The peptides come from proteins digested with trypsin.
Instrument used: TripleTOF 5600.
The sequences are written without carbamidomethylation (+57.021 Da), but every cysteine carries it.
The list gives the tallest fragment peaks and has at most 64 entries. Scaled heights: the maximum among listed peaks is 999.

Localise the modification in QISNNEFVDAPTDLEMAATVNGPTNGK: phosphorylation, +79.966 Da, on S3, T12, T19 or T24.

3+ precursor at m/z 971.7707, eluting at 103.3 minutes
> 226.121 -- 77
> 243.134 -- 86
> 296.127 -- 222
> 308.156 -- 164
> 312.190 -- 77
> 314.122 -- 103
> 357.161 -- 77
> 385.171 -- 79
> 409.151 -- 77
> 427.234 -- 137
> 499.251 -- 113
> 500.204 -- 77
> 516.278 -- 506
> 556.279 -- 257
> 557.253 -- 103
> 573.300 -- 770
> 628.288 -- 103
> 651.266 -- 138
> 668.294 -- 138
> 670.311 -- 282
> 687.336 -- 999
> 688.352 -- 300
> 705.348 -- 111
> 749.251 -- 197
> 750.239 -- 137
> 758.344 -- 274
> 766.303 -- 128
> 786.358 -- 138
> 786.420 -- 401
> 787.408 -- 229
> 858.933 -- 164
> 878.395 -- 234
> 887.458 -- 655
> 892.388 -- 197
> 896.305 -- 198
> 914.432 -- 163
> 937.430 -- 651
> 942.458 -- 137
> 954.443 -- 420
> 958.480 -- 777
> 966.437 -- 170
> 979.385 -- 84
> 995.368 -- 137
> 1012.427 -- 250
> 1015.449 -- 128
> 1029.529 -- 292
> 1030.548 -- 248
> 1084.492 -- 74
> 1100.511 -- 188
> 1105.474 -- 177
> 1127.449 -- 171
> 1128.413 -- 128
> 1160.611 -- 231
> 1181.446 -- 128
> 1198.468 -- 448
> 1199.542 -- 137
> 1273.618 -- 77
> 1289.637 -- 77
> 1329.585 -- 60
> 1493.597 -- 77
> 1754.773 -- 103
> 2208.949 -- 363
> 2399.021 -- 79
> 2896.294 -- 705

The modification is located at S3, i.e. QIS[Phospho]NNEFVDAPTDLEMAATVNGPTNGK. A fit to b8 at 1012.427, b9 at 1127.449 and b10 at 1198.468 is obtained with S3 and not with T12. The ion evidence from y9 at 887.458, y10 at 958.480 and b10 at 1198.468 matches a modified S3 and not a modification on T19. S3, not T24, is consistent with y6 at 573.300, y7 at 687.336 and y10 at 958.480.

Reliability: confident, 99%
Ions assigned: 516.278 y5, 573.300 y6, 687.336 y7, 786.420 y8, 887.458 y9, 958.480 y10, 1029.529 y11, 1289.637 y13, 409.151 b3, 1012.427 b8, 1127.449 b9, 1198.468 b10, 499.251 y5-NH3, 556.279 y6-NH3, 670.311 y7-NH3, 942.458 y19-H2O++, 668.294 b6-H3PO4, 749.251 b6-NH3, 896.305 b7-NH3, 914.432 b8-H3PO4, 995.368 b8-NH3, 1100.511 b10-H3PO4, 1181.446 b10-NH3, 1493.597 b13-H2O, 2208.949 b20-H2O, 243.134 internal LE, 385.171 internal DAPT